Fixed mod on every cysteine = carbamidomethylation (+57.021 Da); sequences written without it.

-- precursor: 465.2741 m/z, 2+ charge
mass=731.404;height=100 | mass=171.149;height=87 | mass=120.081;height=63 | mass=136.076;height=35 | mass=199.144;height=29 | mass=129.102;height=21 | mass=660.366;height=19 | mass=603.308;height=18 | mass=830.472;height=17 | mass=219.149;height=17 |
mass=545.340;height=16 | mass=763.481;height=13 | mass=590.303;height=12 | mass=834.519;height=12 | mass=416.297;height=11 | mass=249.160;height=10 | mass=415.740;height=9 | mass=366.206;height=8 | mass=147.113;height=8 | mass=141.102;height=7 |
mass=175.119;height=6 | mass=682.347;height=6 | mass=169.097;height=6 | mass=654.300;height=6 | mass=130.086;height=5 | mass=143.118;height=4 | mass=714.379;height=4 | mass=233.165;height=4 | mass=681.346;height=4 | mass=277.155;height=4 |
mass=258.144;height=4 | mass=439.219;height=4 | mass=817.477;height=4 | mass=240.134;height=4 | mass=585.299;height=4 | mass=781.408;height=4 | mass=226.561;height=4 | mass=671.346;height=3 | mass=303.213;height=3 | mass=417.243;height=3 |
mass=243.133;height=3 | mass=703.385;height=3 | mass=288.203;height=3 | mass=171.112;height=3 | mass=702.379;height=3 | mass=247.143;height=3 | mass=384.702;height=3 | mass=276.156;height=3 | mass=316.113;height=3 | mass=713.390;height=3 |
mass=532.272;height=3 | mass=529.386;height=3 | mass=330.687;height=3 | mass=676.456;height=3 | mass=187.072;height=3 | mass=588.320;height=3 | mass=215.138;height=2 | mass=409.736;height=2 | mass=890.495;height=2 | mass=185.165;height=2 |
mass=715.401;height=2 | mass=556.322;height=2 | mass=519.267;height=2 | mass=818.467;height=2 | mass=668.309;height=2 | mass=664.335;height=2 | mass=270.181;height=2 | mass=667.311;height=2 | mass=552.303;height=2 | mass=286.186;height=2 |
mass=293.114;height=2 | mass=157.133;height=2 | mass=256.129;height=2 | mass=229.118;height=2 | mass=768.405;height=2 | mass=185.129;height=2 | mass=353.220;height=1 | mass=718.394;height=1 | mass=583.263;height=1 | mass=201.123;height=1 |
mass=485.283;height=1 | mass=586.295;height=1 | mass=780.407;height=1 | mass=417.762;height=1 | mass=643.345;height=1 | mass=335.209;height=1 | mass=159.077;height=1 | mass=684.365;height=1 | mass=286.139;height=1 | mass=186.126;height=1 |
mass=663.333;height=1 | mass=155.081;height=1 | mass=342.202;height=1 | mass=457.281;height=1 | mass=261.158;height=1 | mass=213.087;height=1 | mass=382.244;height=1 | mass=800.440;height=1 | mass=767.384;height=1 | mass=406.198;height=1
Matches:
  VVADEIRK [near certain, 99%]
Explained intensity: 52%; Bonds covered: 7 of 7; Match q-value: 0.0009; Neutral mass: 928.534 Da
Assignments: 129.102: y1-H2O, 130.086: y1-NH3, 143.118: internal VA-CO, 147.113: y1, 159.077: internal AD-CO, 171.112: internal VA, 171.149: a2, 187.072: internal AD, 199.144: b2, 215.138: internal EI-CO, 243.133: internal EI, 270.181: b3, 286.139: internal VAD, 286.186: y2-NH3, 303.213: y2, 316.113: internal ADE, 330.687: y5++, 366.206: y6++, 415.740: y7++, 416.297: y3, 545.340: y4, 643.345: y5-NH3, 660.366: y5, 713.390: y6-H2O, 714.379: y6-NH3, 731.404: y6, 830.472: y7

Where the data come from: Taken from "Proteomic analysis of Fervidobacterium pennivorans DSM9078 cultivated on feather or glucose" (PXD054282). Origin (species): Fervidobacterium pennivorans DSM 9078. Enzyme used for proteolysis: trypsin. The mass spectrometer used for acquisition was Orbitrap Exploris 480.